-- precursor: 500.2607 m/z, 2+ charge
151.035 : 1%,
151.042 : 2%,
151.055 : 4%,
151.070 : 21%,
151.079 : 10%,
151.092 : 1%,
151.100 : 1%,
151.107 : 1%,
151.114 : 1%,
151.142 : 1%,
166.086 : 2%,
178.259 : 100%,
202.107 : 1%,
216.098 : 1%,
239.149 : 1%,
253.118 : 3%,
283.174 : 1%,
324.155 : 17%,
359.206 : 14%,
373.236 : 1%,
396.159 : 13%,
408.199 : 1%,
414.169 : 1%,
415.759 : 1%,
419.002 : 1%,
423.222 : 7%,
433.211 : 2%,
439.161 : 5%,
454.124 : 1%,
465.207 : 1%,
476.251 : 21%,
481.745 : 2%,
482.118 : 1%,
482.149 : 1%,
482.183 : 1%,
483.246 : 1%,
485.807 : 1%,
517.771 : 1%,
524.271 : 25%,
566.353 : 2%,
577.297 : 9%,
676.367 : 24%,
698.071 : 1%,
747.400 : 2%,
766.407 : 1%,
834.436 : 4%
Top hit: SQFITVASF
Posterior probability: 99%
Elemental formula: C47H70N10O14
Theoretical neutral mass: 998.5073 Da
Precursor error: -0.4 ppm
Explained intensity: 37%
Cleavages seen: 6 of 8
Protein match: Disheveled-associated activator of morphogenesis 1 (DAAM1, Q9Y4D1)
Residues: 929-937
Protein's organism: Homo sapiens
Measured neutral mass: 998.507 Da
Residues whose order the peaks leave open: S1-Q2, F3-I4
Interpreted peaks: {"166.086": "y1", "216.098": "b2", "253.118": "y2", "324.155": "y3", "423.222": "y4", "476.251": "b4", "524.271": "y5", "577.297": "b5", "676.367": "b6", "747.400": "b7", "766.407": "y7-H2O", "834.436": "b8"}

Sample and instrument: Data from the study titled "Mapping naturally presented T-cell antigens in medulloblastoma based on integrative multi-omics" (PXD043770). The specimen is from Homo sapiens. Conditions of this sample: material: brain tumor tissue; clinical group: medulloblastoma; extract: HLA class I immunoprecipitation (W6/32). Protease: none. Peptides were fragmented with CID and the spectra were recorded on Orbitrap Fusion Lumos.